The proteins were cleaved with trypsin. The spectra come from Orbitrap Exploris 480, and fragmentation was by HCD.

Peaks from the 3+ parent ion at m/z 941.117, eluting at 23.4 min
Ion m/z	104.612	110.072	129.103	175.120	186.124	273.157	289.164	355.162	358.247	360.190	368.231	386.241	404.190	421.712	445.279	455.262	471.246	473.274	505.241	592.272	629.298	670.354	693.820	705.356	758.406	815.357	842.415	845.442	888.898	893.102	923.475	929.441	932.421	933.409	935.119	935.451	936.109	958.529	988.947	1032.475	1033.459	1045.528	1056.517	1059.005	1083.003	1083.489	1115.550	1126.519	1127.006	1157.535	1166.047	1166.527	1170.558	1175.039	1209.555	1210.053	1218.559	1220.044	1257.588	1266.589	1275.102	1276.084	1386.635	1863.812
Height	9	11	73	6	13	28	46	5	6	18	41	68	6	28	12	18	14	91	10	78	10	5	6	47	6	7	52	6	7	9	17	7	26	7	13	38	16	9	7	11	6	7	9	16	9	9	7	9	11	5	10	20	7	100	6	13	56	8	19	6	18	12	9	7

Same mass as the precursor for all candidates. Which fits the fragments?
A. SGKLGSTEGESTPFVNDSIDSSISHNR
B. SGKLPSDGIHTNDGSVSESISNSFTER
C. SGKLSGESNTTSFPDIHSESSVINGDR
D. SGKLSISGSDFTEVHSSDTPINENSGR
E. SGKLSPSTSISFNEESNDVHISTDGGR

Answer: E

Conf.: 99%
Ions assigned: 110.072 [H immonium]; 175.120 [y1]; 186.124 [int(GK)]; 273.157 [b3]; 289.164 [y3]; 358.247 [a4]; 368.231 [b4-H2O]; 386.241 [b4]; 404.190 [y4]; 421.712 [y8++]; 445.279 [a5]; 455.262 [b5-H2O]; 471.246 [y9++]; 473.274 [b5]; 505.241 [y5]; 592.272 [y6]; 629.298 [y12++]; 693.820 [y13++]; 705.356 [y7]; 758.406 [b8]; 815.357 [y15++]; 842.415 [y8]; 845.442 [b9]; 888.898 [y16++]; 893.102 [y25+++]; 923.475 [y9-H2O]; 932.421 [y17++]; 935.119 [parent-H2O+++]; 935.451 [parent-NH3+++]; 958.529 [b10]; 988.947 [y18++]; 1032.475 [y19++]; 1056.517 [y10]; 1059.005 [b20++]; 1083.003 [y20++]; 1115.550 [b21++]; 1126.519 [y21++]; 1166.047 [y22-H2O++]; 1166.527 [y22-NH3++]; 1170.558 [y11]; 1175.039 [y22++]; 1209.555 [y23-H2O++]; 1210.053 [y23-NH3++]; 1218.559 [y23++]; 1257.588 [y12]; 1266.589 [y24-NH3++]; 1275.102 [y24++]; 1386.635 [y13]; 1863.812 [y17]